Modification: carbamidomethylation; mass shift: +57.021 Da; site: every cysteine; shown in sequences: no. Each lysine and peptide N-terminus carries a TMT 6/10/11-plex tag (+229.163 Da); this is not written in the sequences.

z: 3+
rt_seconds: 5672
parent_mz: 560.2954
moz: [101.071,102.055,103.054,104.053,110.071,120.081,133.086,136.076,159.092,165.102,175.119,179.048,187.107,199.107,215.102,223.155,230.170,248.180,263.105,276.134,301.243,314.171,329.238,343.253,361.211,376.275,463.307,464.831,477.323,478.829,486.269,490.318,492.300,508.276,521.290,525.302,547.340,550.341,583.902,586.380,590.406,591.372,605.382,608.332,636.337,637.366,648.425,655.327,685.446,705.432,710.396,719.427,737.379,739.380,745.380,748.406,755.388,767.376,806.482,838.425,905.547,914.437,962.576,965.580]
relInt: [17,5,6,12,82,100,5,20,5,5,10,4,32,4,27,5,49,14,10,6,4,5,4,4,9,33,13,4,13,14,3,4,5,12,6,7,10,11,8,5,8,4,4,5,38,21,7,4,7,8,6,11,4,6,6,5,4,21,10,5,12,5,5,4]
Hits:
- MFQMFQSSSK: secure
Mods: only the fixed ones
Molecular formula: C69[13C]8H121N15[15N]2O20S2
Monoisotopic mass: 1677.8624 Da
Bond coverage: 9 of 9
Neutral mass: 1677.864 Da
Interpreted peaks: immonium Q = 101.071, immonium M = 104.053, immonium F = 120.081, y2-H2O++ = 223.155, cleaved tag = 230.170, b1 = 361.211, y1 = 376.275, y2 = 463.307, b2 = 508.276, y3 = 550.341, b3 = 636.337, y4 = 637.366, a4 = 739.380, y5-NH3 = 748.406, b4 = 767.376, b5 = 914.437

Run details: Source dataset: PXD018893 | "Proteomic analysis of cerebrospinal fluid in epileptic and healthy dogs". The specimen is from Canis lupus familiaris. Sample details: material: cerebrospinal fluid. Cleavage enzyme: trypsin. MS used: Q Exactive Plus.